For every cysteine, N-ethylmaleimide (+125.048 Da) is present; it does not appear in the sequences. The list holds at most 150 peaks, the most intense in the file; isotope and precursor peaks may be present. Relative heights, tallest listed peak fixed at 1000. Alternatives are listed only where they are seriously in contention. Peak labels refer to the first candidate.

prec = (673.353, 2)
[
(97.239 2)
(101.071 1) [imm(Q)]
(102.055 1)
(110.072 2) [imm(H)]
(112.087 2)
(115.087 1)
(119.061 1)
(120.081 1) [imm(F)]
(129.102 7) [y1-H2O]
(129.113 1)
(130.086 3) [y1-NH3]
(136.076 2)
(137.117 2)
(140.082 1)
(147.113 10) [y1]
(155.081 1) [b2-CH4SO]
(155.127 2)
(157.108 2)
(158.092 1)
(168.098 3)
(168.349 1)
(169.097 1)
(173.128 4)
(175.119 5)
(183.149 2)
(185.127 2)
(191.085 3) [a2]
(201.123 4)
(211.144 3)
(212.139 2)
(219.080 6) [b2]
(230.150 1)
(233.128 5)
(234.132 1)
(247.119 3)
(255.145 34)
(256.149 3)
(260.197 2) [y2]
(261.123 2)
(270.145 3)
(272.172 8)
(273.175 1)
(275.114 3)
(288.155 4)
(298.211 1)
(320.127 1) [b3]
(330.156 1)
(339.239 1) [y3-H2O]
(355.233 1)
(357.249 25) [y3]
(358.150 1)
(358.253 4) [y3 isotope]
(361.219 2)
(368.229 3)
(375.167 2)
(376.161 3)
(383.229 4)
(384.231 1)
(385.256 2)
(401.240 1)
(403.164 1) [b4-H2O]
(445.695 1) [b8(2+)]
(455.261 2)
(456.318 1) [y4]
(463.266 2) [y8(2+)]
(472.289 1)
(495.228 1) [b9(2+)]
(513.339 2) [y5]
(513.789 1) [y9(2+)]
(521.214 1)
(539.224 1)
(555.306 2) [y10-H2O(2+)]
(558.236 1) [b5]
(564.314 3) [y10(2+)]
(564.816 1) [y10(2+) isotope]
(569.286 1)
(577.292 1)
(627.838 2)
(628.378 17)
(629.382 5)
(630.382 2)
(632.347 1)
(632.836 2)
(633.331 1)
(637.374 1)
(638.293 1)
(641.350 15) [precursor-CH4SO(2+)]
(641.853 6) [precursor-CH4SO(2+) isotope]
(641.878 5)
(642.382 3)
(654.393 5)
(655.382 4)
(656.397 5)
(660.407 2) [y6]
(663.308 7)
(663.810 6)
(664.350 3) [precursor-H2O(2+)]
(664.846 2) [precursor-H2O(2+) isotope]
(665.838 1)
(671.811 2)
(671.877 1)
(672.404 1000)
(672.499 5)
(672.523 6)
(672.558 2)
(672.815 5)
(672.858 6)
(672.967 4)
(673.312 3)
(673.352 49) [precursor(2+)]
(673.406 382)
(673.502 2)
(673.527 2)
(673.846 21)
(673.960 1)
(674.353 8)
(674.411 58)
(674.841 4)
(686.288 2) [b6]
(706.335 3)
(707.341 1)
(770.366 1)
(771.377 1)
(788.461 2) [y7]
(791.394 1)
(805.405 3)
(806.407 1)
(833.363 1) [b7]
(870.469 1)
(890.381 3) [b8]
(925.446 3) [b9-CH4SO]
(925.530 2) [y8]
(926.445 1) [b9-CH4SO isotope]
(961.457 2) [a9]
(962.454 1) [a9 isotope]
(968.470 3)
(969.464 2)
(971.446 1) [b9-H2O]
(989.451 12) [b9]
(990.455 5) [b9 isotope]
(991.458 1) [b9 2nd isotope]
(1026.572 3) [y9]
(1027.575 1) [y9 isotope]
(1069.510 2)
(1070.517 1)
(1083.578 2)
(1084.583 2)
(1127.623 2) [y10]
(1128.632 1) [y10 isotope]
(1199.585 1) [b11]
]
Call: M(ox)ATTHQFGVPLK [0.99]
Mods: oxidation on M1; Species: Drosophila melanogaster; Precursor neutral mass: 1344.691 Da; Residues whose order the peaks leave open: M1-A2

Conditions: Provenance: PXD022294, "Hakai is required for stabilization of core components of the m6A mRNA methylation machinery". Sample origin: Drosophila melanogaster. Sample conditions: strain: S2R+; material: cells; silac mix: Hakai knockdown (heavy) vs lacZ control knockdown (light), forward. For digestion, trypsin was used. Instrument: Q Exactive Plus; fragmentation: HCD.